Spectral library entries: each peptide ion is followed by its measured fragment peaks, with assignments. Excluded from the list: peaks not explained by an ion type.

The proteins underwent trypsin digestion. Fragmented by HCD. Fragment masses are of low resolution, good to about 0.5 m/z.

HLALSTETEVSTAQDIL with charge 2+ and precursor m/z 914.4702
227.04   249 "y2-H2O"
251.16   482 "b2"
304.10   314 "b3-H2O"
435.17   210 "b4"
660.26   224 "y6"
752.37   307 "b7"
792.37   245 "b15++"
853.45   255 "b8"
964.52   198 "b9-H2O"
982.44   999 "b9"
983.44   400 "b9 iso1"
1081.51   548 "b10"
1150.56   227 "b11-H2O"
ID confidence: 99%

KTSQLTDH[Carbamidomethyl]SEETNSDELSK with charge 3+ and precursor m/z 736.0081
147.01   449 "y1"
216.00   750 "y2-H2O"
230.05   335 "b2"
234.05   998 "y2"
317.06   222 "b3"
347.17   475 "y3"
476.21   629 "y4"
484.70   243 "b8++"
528.13   169 "b9++"
583.72   230 "b10-H2O++"
591.25   182 "y5"
678.26   243 "y6"
707.78   267 "b12++ or y12-H2O++"
717.19   237 "y12++"
730.03   212 "p-H2O+++"
765.16   174 "b13++ or y13-H2O++"
774.29   639 "b7 or y13++"
815.72   229 "y14-H2O++"
825.10   293 "y14++"
865.80   582 "b15++"
881.43   452 "y15++"
893.35   484 "y8"
930.83   253 "b16++"
945.30   188 "y16++"
988.87   378 "y17++"
1022.34   451 "y9"
1039.29   179 "y18++"
1151.51   377 "y10"
1238.42   999 "y11"
1239.44   242 "y11 iso1"
ID confidence: 85%

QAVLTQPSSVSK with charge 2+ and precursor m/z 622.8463
129.05   196 "y1-H2O"
147.08   89 "y1"
234.11   121 "y2"
281.06   85 "b3-H2O"
395.15   93 "b4-NH3"
507.17   127 "y5"
604.23   999 "y6"
715.32   352 "y7-NH3"
732.31   85 "y7"
833.35   264 "y8"
ID confidence: 99%